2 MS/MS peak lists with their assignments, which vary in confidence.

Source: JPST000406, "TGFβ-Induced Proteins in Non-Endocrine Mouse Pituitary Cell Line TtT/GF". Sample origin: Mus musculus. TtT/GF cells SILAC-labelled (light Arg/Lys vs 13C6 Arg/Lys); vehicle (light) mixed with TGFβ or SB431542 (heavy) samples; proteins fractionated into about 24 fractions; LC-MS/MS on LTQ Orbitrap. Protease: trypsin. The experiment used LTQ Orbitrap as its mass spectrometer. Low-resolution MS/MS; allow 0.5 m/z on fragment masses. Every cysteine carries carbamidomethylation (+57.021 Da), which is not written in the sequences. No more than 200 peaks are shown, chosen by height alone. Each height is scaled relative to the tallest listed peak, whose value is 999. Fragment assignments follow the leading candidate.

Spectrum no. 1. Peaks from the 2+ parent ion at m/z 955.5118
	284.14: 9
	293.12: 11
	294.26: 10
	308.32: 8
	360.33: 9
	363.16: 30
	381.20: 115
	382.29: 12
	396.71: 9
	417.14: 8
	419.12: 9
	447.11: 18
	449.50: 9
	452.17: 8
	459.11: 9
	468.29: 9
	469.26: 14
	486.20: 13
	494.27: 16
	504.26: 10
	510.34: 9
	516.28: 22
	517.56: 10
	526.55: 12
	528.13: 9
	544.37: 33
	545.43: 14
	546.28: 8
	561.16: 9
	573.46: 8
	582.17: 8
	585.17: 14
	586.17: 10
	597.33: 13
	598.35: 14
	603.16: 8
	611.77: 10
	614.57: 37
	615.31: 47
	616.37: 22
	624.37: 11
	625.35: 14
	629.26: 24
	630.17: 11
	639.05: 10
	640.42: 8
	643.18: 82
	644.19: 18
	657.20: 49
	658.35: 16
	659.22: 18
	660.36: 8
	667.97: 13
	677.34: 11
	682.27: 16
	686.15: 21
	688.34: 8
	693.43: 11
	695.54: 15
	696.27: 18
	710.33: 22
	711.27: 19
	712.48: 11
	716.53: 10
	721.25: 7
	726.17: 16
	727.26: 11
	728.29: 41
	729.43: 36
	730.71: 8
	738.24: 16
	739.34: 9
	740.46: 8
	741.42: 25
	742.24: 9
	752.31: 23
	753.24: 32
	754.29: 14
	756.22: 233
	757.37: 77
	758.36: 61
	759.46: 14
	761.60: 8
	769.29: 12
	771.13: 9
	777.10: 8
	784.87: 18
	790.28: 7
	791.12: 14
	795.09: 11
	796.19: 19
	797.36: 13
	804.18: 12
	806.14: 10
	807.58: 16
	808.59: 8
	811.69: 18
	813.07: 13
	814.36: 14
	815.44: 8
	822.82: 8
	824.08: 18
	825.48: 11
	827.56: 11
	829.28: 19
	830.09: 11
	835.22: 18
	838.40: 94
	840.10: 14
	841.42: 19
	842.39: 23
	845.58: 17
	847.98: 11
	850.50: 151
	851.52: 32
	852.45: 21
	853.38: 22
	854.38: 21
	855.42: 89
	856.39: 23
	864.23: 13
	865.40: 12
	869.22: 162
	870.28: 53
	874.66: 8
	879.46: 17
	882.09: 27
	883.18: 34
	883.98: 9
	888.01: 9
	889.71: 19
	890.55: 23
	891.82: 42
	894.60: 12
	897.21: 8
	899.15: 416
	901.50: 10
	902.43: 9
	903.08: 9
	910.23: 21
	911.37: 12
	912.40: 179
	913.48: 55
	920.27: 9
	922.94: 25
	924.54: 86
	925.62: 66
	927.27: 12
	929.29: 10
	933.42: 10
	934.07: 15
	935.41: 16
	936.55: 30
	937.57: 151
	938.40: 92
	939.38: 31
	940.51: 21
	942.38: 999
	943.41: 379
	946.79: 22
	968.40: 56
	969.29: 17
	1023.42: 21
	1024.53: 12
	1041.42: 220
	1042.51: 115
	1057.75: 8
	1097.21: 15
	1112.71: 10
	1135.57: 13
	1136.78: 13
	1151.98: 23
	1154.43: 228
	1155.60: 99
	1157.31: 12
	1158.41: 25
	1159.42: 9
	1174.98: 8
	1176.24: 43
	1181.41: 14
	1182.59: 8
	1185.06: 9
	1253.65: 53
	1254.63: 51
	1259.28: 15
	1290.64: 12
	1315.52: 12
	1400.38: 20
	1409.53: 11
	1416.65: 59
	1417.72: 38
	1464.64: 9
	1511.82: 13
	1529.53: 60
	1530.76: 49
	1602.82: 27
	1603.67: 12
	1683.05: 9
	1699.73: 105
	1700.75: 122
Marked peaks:
381.20	y3
942.38	y8
1041.42	y9
1154.43	y10
1416.65	y12
1602.82	y14
1699.73	y15
850.50	y15^2
899.15	y16^2
756.22	b7
869.22	b8
968.40	b9
1529.53	b14
363.16	y3-H2O
1023.42	y9-H2O
629.26	a6
728.29	a7
382.29	y3 isotope
757.37	b7 isotope
870.28	b8 isotope
943.41	y8 isotope
969.29	b9 isotope
1024.53	y9-H2O isotope
1042.51	y9 isotope
1155.60	y10 isotope
1417.72	y12 isotope
1603.67	y14 isotope
1700.75	y15 isotope
Possible sequences:
1. LPPGEYVLVPSTFEPHK, 99%
PTMs: none; Residues whose order the peaks leave open: G4-E5, Y6-V7, P10-E14, P15-K17

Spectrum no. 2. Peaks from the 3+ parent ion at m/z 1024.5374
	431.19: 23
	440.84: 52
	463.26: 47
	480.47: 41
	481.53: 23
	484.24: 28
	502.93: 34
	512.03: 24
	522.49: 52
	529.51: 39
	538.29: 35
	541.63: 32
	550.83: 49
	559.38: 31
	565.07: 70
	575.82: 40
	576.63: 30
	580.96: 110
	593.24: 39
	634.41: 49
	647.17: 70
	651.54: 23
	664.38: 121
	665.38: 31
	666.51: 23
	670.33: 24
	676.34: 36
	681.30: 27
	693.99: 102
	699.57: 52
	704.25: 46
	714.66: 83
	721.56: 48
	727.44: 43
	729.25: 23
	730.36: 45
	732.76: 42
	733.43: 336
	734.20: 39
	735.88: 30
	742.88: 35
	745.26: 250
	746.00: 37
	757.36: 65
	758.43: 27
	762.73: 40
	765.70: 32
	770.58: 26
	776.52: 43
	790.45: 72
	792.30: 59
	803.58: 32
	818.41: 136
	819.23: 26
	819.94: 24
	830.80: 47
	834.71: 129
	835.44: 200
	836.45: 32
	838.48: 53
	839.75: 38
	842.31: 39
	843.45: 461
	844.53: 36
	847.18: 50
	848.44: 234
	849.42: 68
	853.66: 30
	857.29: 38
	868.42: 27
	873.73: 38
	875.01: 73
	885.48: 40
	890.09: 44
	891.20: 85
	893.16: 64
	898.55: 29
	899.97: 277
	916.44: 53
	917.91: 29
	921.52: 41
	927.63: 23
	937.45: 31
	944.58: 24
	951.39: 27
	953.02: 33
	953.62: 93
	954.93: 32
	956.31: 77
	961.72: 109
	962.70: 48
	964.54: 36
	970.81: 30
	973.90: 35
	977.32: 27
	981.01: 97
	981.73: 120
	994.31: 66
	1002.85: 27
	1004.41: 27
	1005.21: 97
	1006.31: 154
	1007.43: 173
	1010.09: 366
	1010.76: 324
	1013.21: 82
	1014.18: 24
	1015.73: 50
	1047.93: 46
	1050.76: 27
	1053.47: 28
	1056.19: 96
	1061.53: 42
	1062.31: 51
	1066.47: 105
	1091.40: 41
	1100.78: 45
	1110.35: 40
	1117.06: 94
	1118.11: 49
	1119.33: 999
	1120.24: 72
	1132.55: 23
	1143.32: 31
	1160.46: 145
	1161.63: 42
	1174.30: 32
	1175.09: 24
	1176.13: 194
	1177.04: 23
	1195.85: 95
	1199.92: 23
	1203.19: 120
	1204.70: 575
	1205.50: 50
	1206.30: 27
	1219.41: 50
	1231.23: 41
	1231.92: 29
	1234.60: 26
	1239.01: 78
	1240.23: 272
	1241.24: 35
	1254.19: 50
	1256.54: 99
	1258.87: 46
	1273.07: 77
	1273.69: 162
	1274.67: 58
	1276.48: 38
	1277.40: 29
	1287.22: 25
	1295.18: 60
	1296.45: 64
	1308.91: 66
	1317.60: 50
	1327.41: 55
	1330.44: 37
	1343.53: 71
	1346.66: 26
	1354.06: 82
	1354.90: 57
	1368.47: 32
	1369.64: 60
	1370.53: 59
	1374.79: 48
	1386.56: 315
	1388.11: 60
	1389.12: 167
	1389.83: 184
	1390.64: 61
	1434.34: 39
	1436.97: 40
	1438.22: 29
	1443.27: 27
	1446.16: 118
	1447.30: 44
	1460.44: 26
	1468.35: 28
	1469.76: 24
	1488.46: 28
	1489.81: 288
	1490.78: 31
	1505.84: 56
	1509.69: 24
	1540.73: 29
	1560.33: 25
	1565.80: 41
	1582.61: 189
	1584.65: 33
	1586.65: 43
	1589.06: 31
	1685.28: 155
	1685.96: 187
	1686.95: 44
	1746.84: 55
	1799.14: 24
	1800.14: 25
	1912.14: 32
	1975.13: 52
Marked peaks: none
Possible sequences: not identified